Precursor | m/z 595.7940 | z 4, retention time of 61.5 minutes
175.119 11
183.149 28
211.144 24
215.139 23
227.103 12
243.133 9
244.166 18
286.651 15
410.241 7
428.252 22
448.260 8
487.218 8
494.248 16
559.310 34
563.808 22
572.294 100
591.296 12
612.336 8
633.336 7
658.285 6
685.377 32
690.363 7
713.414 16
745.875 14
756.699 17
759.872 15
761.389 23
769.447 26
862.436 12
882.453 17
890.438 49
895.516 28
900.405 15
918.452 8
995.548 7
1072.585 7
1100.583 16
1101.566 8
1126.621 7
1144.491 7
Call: LEEREQDIEDQLYKLESDK, 90%
Modifications: none
Chemical formula: C101H162N26O40
Monoisotopic mass: 2379.1442 Da
Share of listed intensity explained: 14%
Bond coverage: 5 of 18
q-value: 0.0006
Protein's organism: Mus musculus
Observed mass: 2379.147 Da
Order not fixed by the main ion series: L1-E2, E3-D7, I8-Q11, Y13-K14, L15-K19
Annotated peaks:
175.119 11 unassigned
183.149 28 unassigned
211.144 24 unassigned
215.139 23 a2
227.103 12 unassigned
243.133 9 b2
244.166 18 unassigned
286.651 15 unassigned
410.241 7 unassigned
428.252 22 unassigned
448.260 8 unassigned
487.218 8 unassigned
494.248 16 y12(3+)
559.310 34 unassigned
563.808 22 unassigned
572.294 100 unassigned
591.296 12 y5
612.336 8 unassigned
633.336 7 unassigned
658.285 6 unassigned
685.377 32 unassigned
690.363 7 unassigned
713.414 16 unassigned
745.875 14 unassigned
756.699 17 unassigned
759.872 15 unassigned
761.389 23 unassigned
769.447 26 unassigned
862.436 12 unassigned
882.453 17 y7
890.438 49 unassigned
895.516 28 unassigned
900.405 15 b7
918.452 8 unassigned
995.548 7 y8
1072.585 7 unassigned
1100.583 16 unassigned
1101.566 8 unassigned
1126.621 7 unassigned
1144.491 7 unassigned

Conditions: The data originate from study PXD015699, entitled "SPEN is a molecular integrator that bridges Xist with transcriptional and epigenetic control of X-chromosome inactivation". The sample comes from Mus musculus. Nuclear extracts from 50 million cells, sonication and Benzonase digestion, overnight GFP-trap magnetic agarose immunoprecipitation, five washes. Conditions of this sample: material: nuclear extract; extract: GFP-trap immunoprecipitate. Enzyme: trypsin. These are HCD spectra acquired on Q Exactive HF-X.